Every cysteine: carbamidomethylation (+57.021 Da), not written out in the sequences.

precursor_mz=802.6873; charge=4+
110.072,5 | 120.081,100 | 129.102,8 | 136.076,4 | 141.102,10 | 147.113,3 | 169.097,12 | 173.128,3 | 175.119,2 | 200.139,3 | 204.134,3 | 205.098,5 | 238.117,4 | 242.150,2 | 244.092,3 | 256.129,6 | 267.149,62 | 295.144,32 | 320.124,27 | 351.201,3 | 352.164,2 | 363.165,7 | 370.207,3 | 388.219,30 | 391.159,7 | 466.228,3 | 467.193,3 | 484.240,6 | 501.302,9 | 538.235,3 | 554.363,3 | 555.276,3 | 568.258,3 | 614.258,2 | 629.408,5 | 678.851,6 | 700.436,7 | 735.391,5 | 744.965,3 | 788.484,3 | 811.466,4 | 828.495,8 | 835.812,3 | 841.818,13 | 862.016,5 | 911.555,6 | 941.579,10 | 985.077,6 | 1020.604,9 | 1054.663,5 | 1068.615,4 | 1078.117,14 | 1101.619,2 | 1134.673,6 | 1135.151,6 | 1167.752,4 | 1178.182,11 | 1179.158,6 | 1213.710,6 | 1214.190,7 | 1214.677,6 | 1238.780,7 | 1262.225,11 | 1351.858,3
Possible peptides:
1. FFFGDAPASLDAFVFSHLALLLQAKLPSGK	99%
PTMs: none
Intensity explained: 87%
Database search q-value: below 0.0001
Organism: Mus musculus
Order not fixed by the main ion series: F3-D5, P27-S28
Peak labels: {"immonium H": 110.072, "immonium F": 120.081, "y1-H2O": 129.102, "int. AP-CO": 141.102, "y1": 147.113, "int. AP": 169.097, "int. AK": 200.139, "y2": 204.134, "int. FG": 205.098, "int. PAS-H2O": 238.117, "y5-H2O 2+": 242.150, "int. GDA": 244.092, "int. PAS": 256.129, "a2": 267.149, "b2": 295.144, "int. FGD": 320.124, "int. FFG": 352.164, "y4-H2O": 370.207, "y4": 388.219, "int. FGDA": 391.159, "int. FFGD": 467.193, "int. PASLD": 484.240, "y5": 501.302, "int. PASLDA": 555.276, "b5": 614.258, "y6": 629.408, "y7": 700.436, "y14 2+": 744.965, "y15 2+": 788.484, "y8-NH3": 811.466, "y8": 828.495, "y24 3+": 841.818, "y16 2+": 862.016, "y17 2+": 911.555, "y9": 941.579, "y18 2+": 985.077, "y19 2+": 1020.604, "y10": 1054.663, "y20 2+": 1078.117, "y21 2+": 1134.673, "y11": 1167.752, "y22 2+": 1178.182, "y23 2+": 1213.710, "y12": 1238.780, "y24 2+": 1262.225, "y13": 1351.858}

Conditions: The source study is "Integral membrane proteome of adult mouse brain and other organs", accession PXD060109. Source species: Mus musculus. Experimental condition: genotype: wild type; material: kidney; extract: integral membrane fraction (carbonate-extracted); time: adult. The protein sample was treated with trypsin for digestion.